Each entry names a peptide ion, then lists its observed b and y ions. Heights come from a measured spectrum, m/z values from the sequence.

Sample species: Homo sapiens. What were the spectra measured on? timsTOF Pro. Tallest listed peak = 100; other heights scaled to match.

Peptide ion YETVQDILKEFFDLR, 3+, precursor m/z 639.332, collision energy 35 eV
[288.203]=71 (y2+);
[394.161]=100 (b3+);
[550.298]=70 (y4+);
[712.383]=11 (y11++);
[826.409]=20 (y6+);
[954.504]=44 (y7+);
[1067.588]=60 (y8+)

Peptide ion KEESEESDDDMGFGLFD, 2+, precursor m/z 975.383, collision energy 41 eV
[281.113]=100 (y2+);
[451.219]=37 (y4+);
[598.287]=24 (y5+);
[603.262]=29 (b5+);
[655.309]=37 (y6+);
[732.305]=25 (b6+);
[786.349]=28 (y7+);
[819.337]=31 (b7+);
[901.376]=20 (y8+);
[1049.391]=22 (b9+);
[1164.417]=25 (b10+);
[1352.479]=29 (b12+);
[1669.653]=11 (b15+)

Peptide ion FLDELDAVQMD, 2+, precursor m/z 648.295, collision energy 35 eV
[393.144]=91 (y3+);
[505.229]=82 (b4+);
[618.313]=24 (b5+);
[804.377]=100 (b7+);
[1031.504]=50 (b9+)

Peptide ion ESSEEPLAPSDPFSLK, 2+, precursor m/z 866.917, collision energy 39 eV
[433.157]=78 (b4+);
[562.199]=100 (b5+);
[591.350]=46 (y5+);
[772.336]=58 (b7+);
[843.373]=83 (b8+);
[890.462]=53 (y8+);
[940.426]=72 (b9+);
[961.499]=42 (y9+);
[1074.583]=61 (y10+);
[1171.636]=54 (y11+)

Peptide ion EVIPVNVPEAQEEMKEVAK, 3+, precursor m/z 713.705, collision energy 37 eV
[317.218]=71 (y3+);
[342.202]=74 (b3+);
[574.356]=74 (y5+);
[581.792]=71 (y10++);
[694.840]=100 (y12++);
[705.396]=79 (y6+);
[801.396]=71 (y14++);
[850.930]=55 (y15++);
[899.456]=33 (y16++);
[955.998]=41 (y17++);
[963.482]=60 (y8+)

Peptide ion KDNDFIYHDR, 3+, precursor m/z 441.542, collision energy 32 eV
[244.129]=30 (b2+);
[290.146]=32 (y2+);
[427.205]=31 (y3+);
[473.199]=26 (b4+);
[590.268]=100 (y4+);
[620.267]=24 (b5+);
[703.352]=37 (y5+);
[850.421]=19 (y6+);
[1079.490]=4 (y8+)

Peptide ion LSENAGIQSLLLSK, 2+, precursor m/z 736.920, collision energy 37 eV
[234.145]=73 (y2+);
[330.166]=31 (b3+);
[347.229]=49 (y3+);
[460.313]=11 (y4+);
[515.246]=38 (b5+);
[573.397]=30 (y5+);
[660.429]=26 (y6+);
[685.352]=31 (b7+);
[788.488]=34 (y7+);
[901.572]=43 (y8+);
[958.593]=100 (y9+);
[1029.630]=27 (y10+);
[1126.610]=15 (b11+);
[1143.673]=21 (y11+);
[1272.716]=32 (y12+)

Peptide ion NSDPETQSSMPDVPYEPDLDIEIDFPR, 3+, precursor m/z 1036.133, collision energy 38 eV
[419.240]=62 (y3+);
[534.267]=66 (y4+);
[543.205]=55 (b5+);
[665.338]=59 (y11++);
[729.859]=81 (y12++);
[772.311]=52 (b7+);
[776.394]=52 (y6+);
[859.343]=19 (b8+);
[859.917]=71 (y14++);
[889.478]=48 (y7+);
[946.375]=39 (b9+);
[1004.505]=72 (y8+);
[1015.491]=100 (y17++);
[1077.415]=38 (b10+);
[1081.012]=34 (y18++);
[1124.528]=74 (y19++);
[1168.044]=40 (y20++);
[1289.495]=35 (b12+);
[1329.668]=18 (y11+);
[1388.563]=45 (b13+)

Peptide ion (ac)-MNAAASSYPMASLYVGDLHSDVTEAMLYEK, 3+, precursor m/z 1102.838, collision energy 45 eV
[288.101]=39 (b2+);
[359.138]=100 (b3+);
[430.175]=97 (b4+);
[501.213]=50 (b5+);
[588.245]=46 (b6+);
[754.380]=22 (y6+);
[935.393]=8 (b9+);
[984.471]=28 (y8+);
[1085.522]=46 (y19++);
[1235.087]=51 (y22++);
[1316.619]=26 (y23++);
[1360.135]=44 (y24++);
[1403.651]=26 (y25++);
[1422.657]=29 (y12+);
[1439.170]=25 (y26++);
[1474.688]=30 (y27++)

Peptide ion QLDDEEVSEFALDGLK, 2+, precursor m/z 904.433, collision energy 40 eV
[317.218]=100 (y3+);
[357.177]=50 (b3+);
[432.245]=72 (y4+);
[616.366]=88 (y6+);
[730.289]=49 (b6+);
[763.435]=55 (y7+);
[829.357]=74 (b7+);
[892.477]=50 (y8+);
[979.509]=52 (y9+);
[1078.578]=91 (y10+);
[1192.500]=55 (b10+);
[1207.620]=30 (y11+);
[1336.663]=57 (y12+);
[1451.690]=27 (y13+)